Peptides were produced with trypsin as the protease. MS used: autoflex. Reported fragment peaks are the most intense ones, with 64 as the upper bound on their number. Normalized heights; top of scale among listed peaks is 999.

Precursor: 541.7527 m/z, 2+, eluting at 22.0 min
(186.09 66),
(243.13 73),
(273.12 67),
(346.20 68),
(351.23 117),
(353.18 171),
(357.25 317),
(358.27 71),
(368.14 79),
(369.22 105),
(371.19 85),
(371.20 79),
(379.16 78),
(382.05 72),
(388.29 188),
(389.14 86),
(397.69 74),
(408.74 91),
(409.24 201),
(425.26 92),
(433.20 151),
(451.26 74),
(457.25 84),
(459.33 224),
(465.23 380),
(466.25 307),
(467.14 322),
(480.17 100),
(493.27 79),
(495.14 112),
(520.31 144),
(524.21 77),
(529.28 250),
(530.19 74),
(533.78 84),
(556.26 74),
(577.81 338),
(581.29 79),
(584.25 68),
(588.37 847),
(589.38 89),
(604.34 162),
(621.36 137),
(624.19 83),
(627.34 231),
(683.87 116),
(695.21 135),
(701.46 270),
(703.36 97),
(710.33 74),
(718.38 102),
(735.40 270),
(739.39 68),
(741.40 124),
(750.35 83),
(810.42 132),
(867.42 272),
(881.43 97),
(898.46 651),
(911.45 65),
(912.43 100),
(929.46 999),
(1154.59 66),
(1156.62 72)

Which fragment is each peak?
388.29: y3 | 459.33: y4 | 588.37: y5 | 701.46: y6 | 351.23: y6++ | 408.74: y7++ | 466.25: y8++ | 382.05: b3 | 495.14: b4 | 624.19: b5 | 695.21: b6 | 457.25: y8-H2O++ | 467.14: a4

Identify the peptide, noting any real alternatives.
C(+47.98)DDLEALKK - 90%

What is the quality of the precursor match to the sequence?
Theory gives m/z 541.7553; the error is then -4.9 ppm.

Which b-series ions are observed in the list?
b3, b4, b5 and b6.

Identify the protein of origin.
Integrin beta-1 (ITGB1, P05556), residues 64 to 72.

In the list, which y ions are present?
y3, y4, y5, y6, y7 and y8.